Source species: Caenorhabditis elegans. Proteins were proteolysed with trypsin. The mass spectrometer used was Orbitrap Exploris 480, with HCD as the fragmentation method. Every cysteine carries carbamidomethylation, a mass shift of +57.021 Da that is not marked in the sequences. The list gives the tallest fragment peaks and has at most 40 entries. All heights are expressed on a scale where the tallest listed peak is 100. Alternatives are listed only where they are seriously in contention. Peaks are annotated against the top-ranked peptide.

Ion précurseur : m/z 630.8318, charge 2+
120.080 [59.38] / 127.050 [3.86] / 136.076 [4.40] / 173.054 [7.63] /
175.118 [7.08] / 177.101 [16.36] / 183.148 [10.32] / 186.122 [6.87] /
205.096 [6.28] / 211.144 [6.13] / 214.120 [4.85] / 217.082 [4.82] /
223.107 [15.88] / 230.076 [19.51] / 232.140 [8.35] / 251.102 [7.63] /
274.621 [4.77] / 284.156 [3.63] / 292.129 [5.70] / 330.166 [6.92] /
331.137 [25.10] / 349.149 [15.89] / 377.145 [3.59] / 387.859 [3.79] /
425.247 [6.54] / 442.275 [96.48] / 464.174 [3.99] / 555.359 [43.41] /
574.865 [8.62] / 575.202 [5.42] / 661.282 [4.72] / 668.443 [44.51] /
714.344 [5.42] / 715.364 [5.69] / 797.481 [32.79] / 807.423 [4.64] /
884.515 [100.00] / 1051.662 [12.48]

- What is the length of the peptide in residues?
  Number of residues: 12.

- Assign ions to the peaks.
  F immonium = 120.080, b2+ = 173.054, y1+ = 175.118, int. GF-CO = 177.101, int. LP-CO = 183.148, int. GF = 205.096, int. LP = 211.144, int. SE = 217.082, b3+ = 230.076, y2+ = 232.140, int. GFS = 292.129, int. SEL = 330.166, a4+ = 349.149, b4+ = 377.145, y4-NH3+ = 425.247, y4+ = 442.275, b5+ = 464.174, y5+ = 555.359, b6-H2O+ = 575.202, y6+ = 668.443, y7+ = 797.481, y8+ = 884.515

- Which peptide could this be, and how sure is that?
  GDGFSELLPLGR
Match confidence: 99%
Competing matches: none close

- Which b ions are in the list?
  b2, b3, b4 and b5.

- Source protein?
  Dicer-related helicase (drh-1, G5EDI8), residues 31 to 42.

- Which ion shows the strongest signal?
  The annotation at m/z 884.515 is y8+, which stands for the last 8 residues (SELLPLGR), charge 1+.